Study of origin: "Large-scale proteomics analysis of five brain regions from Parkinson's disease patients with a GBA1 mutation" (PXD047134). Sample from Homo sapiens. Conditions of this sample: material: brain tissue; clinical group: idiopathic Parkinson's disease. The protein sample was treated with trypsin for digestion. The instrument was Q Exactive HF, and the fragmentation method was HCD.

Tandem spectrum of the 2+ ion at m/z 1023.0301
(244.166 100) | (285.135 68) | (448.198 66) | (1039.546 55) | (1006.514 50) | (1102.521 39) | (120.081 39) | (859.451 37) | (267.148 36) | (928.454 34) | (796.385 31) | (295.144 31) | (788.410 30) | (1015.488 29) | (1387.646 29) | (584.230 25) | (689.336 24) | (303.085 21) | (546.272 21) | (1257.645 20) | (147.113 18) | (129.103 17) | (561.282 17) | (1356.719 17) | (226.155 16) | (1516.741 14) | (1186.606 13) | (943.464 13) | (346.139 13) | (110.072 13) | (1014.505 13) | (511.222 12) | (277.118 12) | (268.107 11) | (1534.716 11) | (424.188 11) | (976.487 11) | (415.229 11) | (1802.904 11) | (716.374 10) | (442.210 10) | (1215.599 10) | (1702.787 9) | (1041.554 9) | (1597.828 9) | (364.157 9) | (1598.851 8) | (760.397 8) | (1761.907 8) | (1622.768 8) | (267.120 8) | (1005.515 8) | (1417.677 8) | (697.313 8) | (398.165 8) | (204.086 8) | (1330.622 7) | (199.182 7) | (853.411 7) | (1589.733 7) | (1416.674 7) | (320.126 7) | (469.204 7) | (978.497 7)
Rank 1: FHYLQVAFPGAGDADLVPK, probability 0.99
Elemental formula: C97H141N23O26; Share of listed intensity explained: 52%; Bond coverage: 10 of 18; Measured neutral mass: 2044.046 Da; Order taken from the database: F1-H2, P9-D15, L16-V17
Peak identities:
m/z 244.17: y2
m/z 285.14: b2
m/z 448.20: b3
m/z 1039.55: y11
m/z 1006.51: b8
m/z 120.08: imm(F)
m/z 859.45: b7
m/z 788.41: b6
m/z 689.34: b5
m/z 1257.65: y13
m/z 147.11: y1
m/z 129.10: y1-H2O
m/z 561.28: b4
m/z 1356.72: y14
m/z 226.16: y2-H2O
m/z 1186.61: y12
m/z 110.07: imm(H)
m/z 1014.51: precursor-NH3²⁺
m/z 267.12: b2-H2O
m/z 398.17: int(PGAGD)
m/z 1589.73: b15
m/z 469.20: int(PGAGDA)